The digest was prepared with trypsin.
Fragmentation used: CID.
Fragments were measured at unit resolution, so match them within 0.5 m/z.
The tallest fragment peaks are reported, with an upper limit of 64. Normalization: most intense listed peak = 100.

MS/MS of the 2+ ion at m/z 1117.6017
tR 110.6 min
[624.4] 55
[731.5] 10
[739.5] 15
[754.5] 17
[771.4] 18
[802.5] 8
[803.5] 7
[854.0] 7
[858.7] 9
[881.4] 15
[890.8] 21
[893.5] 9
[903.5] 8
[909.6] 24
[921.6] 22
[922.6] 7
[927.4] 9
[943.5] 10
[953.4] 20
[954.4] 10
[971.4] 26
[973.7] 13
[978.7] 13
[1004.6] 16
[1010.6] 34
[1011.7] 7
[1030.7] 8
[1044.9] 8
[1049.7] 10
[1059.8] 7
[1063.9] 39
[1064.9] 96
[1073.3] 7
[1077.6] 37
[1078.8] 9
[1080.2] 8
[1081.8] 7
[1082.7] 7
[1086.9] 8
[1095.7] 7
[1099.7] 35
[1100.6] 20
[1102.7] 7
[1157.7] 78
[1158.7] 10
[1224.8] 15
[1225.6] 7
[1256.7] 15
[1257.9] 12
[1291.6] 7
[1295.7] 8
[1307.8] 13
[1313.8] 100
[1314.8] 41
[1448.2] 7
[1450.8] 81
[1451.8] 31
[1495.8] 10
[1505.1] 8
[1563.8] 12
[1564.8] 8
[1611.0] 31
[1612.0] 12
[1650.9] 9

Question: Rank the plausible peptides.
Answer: ILLDESIHGVFTGLDAQHLR, 0.99

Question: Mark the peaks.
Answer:
- y5+, 624.4
- y6+, 739.5
- y8+, 909.6
- y9+, 1010.6
- y10+, 1157.7
- y11+, 1256.7
- y12+, 1313.8
- y13+, 1450.8
- y14+, 1563.8
- y15+, 1650.9
- y16++, 890.8
- y18++, 1004.6
- b8+, 921.6
- b9+, 978.7
- b10+, 1077.6
- b11+, 1224.8
- b14+, 1495.8
- b15+, 1611.0
- b19++, 1030.7
- y12-H2O+, 1295.7
- b8-H2O+, 903.5
- b10-H2O+, 1059.8
- b12-H2O+, 1307.8
- a8+, 893.5
- b8+ isotope, 922.6
- y9+ isotope, 1011.7
- y10+ isotope, 1158.7
- b11+ isotope, 1225.6
- y11+ isotope, 1257.9
- y12+ isotope, 1314.8
- y13+ isotope, 1451.8
- y14+ isotope, 1564.8
- b15+ isotope, 1612.0

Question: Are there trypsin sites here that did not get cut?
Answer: Missed cleavages: none.

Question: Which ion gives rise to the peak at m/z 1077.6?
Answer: The peak at m/z 1077.6 comes from b10+, that is, the first 10 residues (ILLDESIHGV), charge 1+.

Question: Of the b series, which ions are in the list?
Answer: b8, b9, b10, b11, b14, b15 and b19.